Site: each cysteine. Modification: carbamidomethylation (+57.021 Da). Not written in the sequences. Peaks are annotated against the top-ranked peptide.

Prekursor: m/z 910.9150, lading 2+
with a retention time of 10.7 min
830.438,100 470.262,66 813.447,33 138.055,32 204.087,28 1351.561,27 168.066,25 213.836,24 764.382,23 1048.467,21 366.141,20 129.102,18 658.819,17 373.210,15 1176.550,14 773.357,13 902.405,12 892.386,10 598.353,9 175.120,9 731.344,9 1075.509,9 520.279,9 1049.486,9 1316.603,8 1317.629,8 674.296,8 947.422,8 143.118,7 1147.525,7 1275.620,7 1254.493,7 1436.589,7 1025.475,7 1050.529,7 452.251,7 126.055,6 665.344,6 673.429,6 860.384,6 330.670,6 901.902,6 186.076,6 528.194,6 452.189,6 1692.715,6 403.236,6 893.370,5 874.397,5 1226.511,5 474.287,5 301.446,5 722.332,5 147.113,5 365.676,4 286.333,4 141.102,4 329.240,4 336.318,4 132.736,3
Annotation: {"y1": 147.113, "y3": 373.210, "y4": 470.262, "y6": 731.344, "y7": 860.384, "y8": 947.422, "y9": 1048.467, "y10": 1147.525, "y12": 1436.589, "y16": 1692.715, "b7": 674.296, "b8": 773.357, "b9": 874.397, "b13": 1351.561, "y1-H2O": 129.102, "y4-H2O": 452.251, "precursor-H2O²⁺": 901.902, "precursor-NH3²⁺": 902.405}
Ranking: {"KAGGACEVTSETCPPEK": "99%"}
PTMs: only the fixed ones
Calculated mass: 1819.8080 Da
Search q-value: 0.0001
Protein: Cocaine-and amphetamine-regulated transcript protein-like 1 (ly97.3, A0A2R8RTX1)
Protein positions: 30-46
Species: Danio rerio

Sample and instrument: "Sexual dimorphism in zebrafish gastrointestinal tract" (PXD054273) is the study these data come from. The biological material was derived from Danio rerio. The sample: material: gastrointestinal tract. Proteolysis was carried out with trypsin. For these measurements the instrument was Q Exactive HF and fragmentation was done by HCD.